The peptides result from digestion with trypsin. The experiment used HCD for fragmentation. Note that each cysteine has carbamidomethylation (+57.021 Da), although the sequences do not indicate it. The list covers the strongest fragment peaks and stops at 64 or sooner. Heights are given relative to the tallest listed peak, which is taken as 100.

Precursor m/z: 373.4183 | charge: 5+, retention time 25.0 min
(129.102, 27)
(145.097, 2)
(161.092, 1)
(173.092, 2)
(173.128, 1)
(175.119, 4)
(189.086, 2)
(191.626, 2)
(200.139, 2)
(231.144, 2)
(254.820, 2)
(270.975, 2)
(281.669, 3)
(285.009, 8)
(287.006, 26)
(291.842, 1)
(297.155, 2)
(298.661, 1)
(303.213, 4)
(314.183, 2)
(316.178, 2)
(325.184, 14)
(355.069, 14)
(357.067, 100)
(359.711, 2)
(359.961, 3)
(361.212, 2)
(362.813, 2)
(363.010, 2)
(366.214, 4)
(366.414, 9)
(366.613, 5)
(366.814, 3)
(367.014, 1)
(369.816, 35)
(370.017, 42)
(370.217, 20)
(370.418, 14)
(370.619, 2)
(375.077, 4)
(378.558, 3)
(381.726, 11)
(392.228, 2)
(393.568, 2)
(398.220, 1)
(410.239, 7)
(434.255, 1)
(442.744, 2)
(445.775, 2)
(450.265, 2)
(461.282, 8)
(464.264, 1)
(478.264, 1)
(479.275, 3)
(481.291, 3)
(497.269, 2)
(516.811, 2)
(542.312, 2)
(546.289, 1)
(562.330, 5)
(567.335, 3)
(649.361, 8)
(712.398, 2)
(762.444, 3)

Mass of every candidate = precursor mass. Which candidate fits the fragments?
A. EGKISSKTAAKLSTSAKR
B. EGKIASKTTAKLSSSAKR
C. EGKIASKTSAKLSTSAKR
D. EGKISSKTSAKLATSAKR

Option A, EGKISSKTAAKLSTSAKR.

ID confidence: near certain
Identified fragments: 370.017 precursor-NH3^5, 369.816 precursor-H2O^5, 370.217 precursor-NH3^5 isotope, 325.184 y6++, 370.418 precursor-NH3^5 2nd isotope, 381.726 y7++, 461.282 y4, 649.361 y6, 410.239 b4-H2O, 562.330 y5, 175.119 y1, 303.213 y2, 567.335 y11++, 378.558 y11+++, 281.669 y5++, 479.275 y14+++, 762.444 y7, 481.291 y9++, 370.619 precursor-NH3^5 3rd isotope, 297.155 b3-H2O, 516.811 y10++, 445.775 y8++, 542.312 b11-H2O++, 450.265 y13+++, 442.744 b9-H2O++, 254.820 y7+++, 316.178 y6-H2O++, 231.144 y4++, 497.269 b5-H2O, 712.398 b7-H2O, 478.264 b10-H2O++